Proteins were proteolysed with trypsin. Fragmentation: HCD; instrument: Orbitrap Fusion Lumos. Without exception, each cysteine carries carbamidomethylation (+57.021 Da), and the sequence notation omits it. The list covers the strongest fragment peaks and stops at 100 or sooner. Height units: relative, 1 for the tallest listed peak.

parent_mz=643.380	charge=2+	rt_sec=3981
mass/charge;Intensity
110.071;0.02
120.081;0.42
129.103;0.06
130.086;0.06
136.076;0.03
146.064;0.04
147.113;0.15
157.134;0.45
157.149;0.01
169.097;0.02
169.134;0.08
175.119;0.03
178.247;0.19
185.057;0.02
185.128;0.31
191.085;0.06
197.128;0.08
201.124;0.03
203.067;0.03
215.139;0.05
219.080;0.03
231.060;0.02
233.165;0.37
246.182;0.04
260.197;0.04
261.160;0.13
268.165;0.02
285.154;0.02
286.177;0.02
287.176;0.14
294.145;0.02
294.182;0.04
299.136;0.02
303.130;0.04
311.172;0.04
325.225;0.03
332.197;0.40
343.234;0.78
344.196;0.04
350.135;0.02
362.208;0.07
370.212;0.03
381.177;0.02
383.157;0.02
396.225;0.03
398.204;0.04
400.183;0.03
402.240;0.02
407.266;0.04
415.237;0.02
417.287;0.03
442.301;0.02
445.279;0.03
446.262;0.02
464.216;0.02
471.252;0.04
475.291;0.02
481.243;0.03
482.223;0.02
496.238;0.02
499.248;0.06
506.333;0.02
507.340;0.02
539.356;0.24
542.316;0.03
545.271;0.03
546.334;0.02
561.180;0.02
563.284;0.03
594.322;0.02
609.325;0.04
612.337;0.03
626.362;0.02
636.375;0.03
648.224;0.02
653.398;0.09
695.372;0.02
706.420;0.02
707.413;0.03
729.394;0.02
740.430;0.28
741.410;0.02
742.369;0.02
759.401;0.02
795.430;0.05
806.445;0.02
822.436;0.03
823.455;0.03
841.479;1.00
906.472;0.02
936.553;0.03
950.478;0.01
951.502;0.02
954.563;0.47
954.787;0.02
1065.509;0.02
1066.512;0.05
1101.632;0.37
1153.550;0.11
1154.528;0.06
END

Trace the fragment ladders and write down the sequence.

A precursor at m/z 643.380 with charge 2+ means a neutral mass of 1284.745 Da.

With water plus a proton (19.018) as the starting point, the y ladder from the C-terminus reads:
y1 147.113: +128.095 = K
y2 246.182: +99.069 = V
y3 343.234: +97.052 = P
y4 442.301: +99.067 = V
y5 539.356: +97.055 = P
y6 653.398: +114.042 = N
y7 740.430: +87.032 = S
y8 841.479: +101.049 = T
y9 954.563: +113.084 = L/I
y10 1101.632: +147.069 = F
Mass difference, last y ion to MH+: 184.12 = tentatively A + L/I, order unknown

The b-ion series, read from the N-terminus, with a start of 1.007 (one proton):
b2 185.128: +184.121 = tentatively A + L/I, order unknown
b3 332.197: +147.069 = F
b4 445.279: +113.082 = L/I
b5 546.334: +101.055 = T

That gives [gap 184.121]FLTSNPVPVK; these steps do not settle the rest. I and L are not distinguished.

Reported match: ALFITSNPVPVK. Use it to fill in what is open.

AL weighs 184.121, for the gap of 184.121.
The peptide's calculated mass is 1284.744 Da.

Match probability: 99%
Peak assignments:
immonium F: 120.081
y1-H2O: 129.103
y1-NH3: 130.086
y1: 147.113
a2: 157.134
internal-PV-CO: 169.134
b2: 185.128
internal-PV: 197.128
internal-IT: 215.139
internal-LF-CO: 233.165
y2: 246.182
internal-LF: 261.160
internal-SNP: 299.136
internal-TSN: 303.130
internal-NPV: 311.172
y3-H2O: 325.225
b3: 332.197
y3: 343.234
y7-NH3²⁺: 362.208
internal-SNPV: 398.204
internal-TSNP: 400.183
a4: 417.287
y4: 442.301
b4: 445.279
internal-LFIT: 475.291
y5: 539.356
y10-H2O²⁺: 542.316
b5: 546.334
y6-NH3: 636.375
y6: 653.398
b7-H2O: 729.394
y7: 740.430
y8: 841.479
y9-H2O: 936.553
y9: 954.563
y10: 1101.632
Likely interfering peptide: MSDEDAEVLFK/2 at m/z 642.30, with b2 219.080, y2 294.182, y3 407.266, y4 506.333, y8 950.478, y9 1065.509